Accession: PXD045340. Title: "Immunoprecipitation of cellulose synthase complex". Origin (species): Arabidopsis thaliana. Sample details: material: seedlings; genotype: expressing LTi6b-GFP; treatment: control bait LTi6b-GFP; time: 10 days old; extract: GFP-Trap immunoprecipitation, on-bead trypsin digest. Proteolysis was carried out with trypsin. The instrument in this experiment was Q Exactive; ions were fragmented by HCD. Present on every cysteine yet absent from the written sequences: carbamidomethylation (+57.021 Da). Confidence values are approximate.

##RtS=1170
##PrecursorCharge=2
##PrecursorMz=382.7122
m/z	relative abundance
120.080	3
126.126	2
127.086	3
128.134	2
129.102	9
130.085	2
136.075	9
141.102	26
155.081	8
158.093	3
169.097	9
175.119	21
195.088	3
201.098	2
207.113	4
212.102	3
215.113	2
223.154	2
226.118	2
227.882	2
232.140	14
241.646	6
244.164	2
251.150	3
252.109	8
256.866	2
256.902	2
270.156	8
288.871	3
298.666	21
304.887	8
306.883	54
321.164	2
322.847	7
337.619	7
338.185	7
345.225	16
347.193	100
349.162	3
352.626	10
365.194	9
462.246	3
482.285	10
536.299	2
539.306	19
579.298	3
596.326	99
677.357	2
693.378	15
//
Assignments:
m/z 175.119: y1 +R
m/z 232.140: y2 +G
m/z 345.225: y3 +L
m/z 482.285: y4 +H
m/z 241.646: y4^2
m/z 539.306: y5 +G
m/z 270.156: y5^2
m/z 596.326: y6 +G
m/z 298.666: y6^2
m/z 693.378: y7 +P
m/z 347.193: y7^2
m/z 169.097: b2 +AP
m/z 226.118: b3 +G
m/z 158.093: y1-NH3
m/z 215.113: y2-NH3
m/z 579.298: y6-NH3
m/z 141.102: a2
m/z 127.086: internal PG-CO
m/z 155.081: internal PG
m/z 195.088: internal GH
m/z 212.102: internal PGG
m/z 223.154: internal HL-CO
m/z 251.150: internal HL
m/z 252.109: internal GGH
m/z 349.162: internal PGGH
m/z 365.194: internal GGHL
m/z 462.246: internal PGGHL
Matches: {"APGGHLGR": "99%"}
Intensity explained: 75%; Bonds covered: 7 of 7; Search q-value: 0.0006; Neutral mass: 763.410 Da; Peptide ends: one end was not made by the enzyme; Order taken from the database: none